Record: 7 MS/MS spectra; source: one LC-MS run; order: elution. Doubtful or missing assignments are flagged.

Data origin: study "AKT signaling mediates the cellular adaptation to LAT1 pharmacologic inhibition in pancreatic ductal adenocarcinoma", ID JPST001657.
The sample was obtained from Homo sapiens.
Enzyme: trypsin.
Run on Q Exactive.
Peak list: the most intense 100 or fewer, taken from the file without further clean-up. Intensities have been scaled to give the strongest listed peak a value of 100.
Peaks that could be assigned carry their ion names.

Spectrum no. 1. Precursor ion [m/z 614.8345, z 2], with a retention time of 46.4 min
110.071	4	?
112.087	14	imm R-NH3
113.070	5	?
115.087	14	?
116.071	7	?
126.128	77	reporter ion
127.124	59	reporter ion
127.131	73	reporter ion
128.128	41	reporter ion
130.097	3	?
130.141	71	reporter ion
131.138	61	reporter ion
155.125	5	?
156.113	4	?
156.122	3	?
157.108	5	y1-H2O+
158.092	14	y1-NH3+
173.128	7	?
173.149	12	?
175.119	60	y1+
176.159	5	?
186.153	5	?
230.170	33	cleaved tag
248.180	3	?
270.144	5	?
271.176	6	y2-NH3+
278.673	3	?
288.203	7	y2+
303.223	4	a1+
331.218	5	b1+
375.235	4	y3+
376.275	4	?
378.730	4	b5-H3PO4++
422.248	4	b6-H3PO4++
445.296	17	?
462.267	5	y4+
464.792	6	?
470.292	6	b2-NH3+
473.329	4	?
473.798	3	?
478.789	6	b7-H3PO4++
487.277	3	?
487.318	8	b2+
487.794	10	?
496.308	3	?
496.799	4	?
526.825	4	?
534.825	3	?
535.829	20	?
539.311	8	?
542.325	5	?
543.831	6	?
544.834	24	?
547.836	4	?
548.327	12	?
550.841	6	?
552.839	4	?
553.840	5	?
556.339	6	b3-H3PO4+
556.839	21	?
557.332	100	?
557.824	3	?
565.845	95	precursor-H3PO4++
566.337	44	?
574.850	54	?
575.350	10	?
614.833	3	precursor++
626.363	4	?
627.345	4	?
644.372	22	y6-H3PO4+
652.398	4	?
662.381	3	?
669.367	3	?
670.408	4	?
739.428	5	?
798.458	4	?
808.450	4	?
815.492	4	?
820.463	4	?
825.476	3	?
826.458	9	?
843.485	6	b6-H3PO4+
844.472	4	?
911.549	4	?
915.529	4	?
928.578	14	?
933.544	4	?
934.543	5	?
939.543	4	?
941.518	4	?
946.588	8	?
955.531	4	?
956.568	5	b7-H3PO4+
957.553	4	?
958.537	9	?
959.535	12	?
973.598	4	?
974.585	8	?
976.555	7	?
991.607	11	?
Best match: [TMT6plex]-TRS[Phospho]LSSLR [highly likely]
Modified residues: a TMT 6/10/11-plex tag on the N-terminus and phosphorylation on S3
Backbone bonds with an ion: 6 of 7
Species: Homo sapiens

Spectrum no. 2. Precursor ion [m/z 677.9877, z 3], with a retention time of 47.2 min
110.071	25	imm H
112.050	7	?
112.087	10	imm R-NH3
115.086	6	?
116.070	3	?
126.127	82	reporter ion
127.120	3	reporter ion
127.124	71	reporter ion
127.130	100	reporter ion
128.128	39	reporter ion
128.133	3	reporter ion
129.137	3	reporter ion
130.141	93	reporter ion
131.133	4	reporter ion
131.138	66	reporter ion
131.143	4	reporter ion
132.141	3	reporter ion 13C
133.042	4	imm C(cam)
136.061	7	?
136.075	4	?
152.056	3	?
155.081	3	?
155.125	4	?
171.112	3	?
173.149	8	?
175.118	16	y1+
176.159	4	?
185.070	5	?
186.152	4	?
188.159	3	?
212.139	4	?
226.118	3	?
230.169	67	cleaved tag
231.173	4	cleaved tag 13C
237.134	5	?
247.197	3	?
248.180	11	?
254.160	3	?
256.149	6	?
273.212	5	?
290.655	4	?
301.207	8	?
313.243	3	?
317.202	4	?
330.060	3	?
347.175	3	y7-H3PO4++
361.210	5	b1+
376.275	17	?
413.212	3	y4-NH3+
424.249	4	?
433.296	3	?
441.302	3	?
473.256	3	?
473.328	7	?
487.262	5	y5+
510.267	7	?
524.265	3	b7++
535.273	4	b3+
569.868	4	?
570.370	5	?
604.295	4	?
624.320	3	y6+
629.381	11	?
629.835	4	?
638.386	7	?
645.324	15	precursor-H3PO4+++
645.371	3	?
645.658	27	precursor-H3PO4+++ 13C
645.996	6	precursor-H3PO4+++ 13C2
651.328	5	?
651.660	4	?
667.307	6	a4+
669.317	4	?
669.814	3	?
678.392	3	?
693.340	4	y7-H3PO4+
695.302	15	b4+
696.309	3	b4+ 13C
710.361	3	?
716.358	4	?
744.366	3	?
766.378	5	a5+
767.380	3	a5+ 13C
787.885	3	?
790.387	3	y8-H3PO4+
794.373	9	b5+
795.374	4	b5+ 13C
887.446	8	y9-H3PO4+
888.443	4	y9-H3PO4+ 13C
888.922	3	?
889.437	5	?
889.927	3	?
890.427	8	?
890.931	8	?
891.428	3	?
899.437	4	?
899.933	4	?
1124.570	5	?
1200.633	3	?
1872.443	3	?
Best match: [TMT6plex]-MSSC[Carbamidomethyl]VPRPPS[Phospho]HGGPTR [almost certain]
Modified residues: a TMT 6/10/11-plex tag on the N-terminus, carbamidomethylation on C4 and phosphorylation on S10
Backbone bonds with an ion: 8 of 15
Species: Homo sapiens

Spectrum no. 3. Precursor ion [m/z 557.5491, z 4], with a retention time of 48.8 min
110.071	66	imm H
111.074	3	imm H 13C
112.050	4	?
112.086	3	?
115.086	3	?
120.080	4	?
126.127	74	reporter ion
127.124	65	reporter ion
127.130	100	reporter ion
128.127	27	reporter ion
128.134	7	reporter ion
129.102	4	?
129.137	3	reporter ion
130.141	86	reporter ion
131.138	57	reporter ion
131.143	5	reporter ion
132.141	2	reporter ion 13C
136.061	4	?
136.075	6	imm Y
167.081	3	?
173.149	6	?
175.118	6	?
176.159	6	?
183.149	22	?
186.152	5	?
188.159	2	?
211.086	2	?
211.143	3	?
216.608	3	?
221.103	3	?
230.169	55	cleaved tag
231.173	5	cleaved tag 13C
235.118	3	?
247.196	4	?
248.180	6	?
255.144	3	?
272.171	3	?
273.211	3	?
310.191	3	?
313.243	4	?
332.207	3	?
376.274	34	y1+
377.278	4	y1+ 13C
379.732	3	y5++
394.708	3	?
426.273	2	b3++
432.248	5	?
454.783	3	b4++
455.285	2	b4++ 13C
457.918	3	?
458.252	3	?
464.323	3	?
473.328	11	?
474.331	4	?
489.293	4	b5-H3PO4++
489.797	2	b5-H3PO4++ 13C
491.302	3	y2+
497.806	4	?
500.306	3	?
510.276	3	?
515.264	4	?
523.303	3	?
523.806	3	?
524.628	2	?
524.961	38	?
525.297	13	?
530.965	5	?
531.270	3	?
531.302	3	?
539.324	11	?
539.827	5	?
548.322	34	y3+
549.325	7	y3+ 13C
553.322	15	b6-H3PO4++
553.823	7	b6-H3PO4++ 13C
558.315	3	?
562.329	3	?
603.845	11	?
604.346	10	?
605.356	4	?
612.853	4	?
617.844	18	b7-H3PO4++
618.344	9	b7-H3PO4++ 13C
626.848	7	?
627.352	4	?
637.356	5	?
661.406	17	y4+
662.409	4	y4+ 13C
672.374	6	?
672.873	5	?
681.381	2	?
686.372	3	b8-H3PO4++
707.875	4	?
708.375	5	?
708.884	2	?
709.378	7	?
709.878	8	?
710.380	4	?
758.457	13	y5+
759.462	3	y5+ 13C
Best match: [TMT6plex]-TK[TMT6plex]YGS[Phospho]QEHPIGDK[TMT6plex] [almost certain]
Modified residues: a TMT 6/10/11-plex tag on the N-terminus, a TMT 6/10/11-plex tag on K2, phosphorylation on S5 and a TMT 6/10/11-plex tag on K13
Backbone bonds with an ion: 7 of 12
Species: Homo sapiens

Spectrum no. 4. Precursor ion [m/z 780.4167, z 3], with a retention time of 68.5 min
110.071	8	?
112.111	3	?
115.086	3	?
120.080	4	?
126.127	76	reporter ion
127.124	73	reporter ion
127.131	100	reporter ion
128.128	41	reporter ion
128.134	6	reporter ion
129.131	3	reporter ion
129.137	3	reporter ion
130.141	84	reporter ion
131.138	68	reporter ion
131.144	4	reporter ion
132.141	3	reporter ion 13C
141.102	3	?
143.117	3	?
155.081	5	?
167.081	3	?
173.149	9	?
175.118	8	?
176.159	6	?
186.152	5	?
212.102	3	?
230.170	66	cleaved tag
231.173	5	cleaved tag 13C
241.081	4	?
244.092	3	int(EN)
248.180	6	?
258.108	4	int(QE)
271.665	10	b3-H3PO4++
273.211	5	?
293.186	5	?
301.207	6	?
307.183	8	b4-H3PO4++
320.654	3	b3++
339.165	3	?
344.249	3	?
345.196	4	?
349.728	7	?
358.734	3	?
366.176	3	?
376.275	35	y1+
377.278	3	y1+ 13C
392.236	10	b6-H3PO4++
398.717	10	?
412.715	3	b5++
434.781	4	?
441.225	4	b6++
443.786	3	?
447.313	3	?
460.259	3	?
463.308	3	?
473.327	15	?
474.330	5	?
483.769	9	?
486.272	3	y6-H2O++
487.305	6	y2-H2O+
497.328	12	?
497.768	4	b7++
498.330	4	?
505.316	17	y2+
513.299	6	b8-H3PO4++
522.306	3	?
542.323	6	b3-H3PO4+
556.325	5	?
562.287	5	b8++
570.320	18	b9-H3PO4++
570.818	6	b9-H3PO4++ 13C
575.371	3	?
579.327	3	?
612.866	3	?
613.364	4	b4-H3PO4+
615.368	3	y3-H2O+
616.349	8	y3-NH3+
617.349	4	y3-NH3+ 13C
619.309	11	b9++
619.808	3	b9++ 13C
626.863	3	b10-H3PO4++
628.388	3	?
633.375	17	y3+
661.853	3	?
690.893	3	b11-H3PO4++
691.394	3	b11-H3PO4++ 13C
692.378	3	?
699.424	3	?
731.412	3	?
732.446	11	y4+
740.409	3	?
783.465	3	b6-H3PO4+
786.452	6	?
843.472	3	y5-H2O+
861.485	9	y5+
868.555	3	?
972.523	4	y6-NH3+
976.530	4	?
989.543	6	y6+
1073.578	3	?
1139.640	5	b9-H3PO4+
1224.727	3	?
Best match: [TMT6plex]-RSS[Phospho]AIGIENIQEVQEK[TMT6plex] [more likely than not]; alternatively [TMT6plex]-RS[Phospho]SAIGIENIQEVQEK[TMT6plex] [less likely]
These differ only in where the modification sits.
Species: Homo sapiens

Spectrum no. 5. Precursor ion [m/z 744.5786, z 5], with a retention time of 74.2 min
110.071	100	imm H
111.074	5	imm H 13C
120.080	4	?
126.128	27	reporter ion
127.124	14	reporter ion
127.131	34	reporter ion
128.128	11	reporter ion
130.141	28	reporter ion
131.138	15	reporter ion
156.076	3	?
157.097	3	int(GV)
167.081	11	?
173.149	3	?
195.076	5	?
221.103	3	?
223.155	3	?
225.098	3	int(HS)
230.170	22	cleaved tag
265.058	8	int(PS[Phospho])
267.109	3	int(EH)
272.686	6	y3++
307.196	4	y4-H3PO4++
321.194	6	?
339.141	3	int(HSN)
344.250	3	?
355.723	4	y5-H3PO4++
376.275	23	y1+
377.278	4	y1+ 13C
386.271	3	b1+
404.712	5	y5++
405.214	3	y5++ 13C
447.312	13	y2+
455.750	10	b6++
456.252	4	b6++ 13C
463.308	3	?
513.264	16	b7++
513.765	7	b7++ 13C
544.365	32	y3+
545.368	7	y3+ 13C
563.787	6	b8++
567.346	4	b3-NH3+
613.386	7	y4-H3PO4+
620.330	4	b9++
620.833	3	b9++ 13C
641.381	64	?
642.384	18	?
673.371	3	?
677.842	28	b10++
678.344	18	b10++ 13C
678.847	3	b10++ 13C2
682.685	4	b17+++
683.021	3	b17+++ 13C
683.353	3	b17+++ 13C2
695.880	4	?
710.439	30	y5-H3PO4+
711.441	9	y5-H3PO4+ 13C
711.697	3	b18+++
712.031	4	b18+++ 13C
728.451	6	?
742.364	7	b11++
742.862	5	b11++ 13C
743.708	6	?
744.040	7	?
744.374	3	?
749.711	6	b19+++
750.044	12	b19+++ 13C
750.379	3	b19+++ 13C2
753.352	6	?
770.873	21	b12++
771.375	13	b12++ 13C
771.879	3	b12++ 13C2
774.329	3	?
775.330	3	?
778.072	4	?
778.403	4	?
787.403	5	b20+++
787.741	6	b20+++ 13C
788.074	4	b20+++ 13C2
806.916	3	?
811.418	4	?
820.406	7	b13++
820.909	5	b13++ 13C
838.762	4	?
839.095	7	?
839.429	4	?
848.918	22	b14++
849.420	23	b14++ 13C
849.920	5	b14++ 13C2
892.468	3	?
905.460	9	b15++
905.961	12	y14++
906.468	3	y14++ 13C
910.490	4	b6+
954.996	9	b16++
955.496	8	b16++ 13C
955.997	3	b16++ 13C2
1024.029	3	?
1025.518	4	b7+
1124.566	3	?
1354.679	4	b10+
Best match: [TMT6plex]-RPTPNDDTLDEGVGLVHSNIATEHIPS[Phospho]PAK[TMT6plex] [highly likely]
Modified residues: a TMT 6/10/11-plex tag on the N-terminus, phosphorylation on S27 and a TMT 6/10/11-plex tag on K30
Backbone bonds with an ion: 20 of 29
Species: Homo sapiens

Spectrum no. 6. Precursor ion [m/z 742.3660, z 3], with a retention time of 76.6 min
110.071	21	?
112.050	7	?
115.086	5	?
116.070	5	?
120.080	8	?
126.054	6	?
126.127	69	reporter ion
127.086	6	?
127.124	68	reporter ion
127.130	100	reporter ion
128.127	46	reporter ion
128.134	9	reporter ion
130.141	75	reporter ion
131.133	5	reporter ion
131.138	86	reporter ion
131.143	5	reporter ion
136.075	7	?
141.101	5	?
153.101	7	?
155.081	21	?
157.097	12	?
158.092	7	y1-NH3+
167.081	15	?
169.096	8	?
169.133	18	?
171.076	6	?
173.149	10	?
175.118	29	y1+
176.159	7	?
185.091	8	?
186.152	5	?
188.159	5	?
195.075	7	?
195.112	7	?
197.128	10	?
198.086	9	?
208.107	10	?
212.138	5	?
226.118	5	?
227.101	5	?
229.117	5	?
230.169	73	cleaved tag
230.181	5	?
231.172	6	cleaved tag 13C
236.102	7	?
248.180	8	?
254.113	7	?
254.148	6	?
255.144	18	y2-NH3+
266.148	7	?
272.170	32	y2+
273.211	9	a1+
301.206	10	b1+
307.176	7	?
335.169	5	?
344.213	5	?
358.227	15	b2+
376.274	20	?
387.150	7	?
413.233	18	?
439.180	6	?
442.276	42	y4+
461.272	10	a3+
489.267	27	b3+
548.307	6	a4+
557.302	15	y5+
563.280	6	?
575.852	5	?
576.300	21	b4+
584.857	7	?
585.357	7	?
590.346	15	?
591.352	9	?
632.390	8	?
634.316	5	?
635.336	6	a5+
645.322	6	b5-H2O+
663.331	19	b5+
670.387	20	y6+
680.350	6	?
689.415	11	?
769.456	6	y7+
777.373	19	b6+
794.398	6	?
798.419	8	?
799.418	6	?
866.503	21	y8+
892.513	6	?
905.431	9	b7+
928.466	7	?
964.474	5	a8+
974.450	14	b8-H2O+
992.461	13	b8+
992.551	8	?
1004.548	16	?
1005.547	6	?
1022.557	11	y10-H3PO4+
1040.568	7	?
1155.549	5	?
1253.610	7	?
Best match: [TMT6plex]-AGMSSNQSISS[Phospho]PVLDAVPR [more likely than not]; alternatively [TMT6plex]-AGMSSNQSIS[Phospho]SPVLDAVPR [less likely]; alternatively [TMT6plex]-AGMSSNQS[Phospho]ISSPVLDAVPR [less likely]
These differ only in where the modification sits.
Species: Homo sapiens

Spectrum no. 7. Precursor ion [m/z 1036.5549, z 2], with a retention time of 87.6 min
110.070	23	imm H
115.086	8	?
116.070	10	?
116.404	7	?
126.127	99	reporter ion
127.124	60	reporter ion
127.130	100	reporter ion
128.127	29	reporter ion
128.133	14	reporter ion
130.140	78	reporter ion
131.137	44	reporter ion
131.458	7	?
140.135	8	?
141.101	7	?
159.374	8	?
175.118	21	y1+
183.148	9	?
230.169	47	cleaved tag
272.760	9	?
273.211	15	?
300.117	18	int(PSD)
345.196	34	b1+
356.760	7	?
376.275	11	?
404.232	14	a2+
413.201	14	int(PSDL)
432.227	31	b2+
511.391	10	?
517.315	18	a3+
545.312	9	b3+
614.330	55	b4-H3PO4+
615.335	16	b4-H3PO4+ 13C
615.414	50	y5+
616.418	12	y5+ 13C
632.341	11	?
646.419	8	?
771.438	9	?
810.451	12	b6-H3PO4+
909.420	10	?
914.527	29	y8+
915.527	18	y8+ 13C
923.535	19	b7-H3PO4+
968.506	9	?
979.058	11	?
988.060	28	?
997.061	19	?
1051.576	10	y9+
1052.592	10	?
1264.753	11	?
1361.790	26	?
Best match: [TMT6plex]-DSLS[Phospho]PVLHPSDLILTR [almost certain]
Modified residues: a TMT 6/10/11-plex tag on the N-terminus and phosphorylation on S4
Backbone bonds with an ion: 7 of 15
Species: Homo sapiens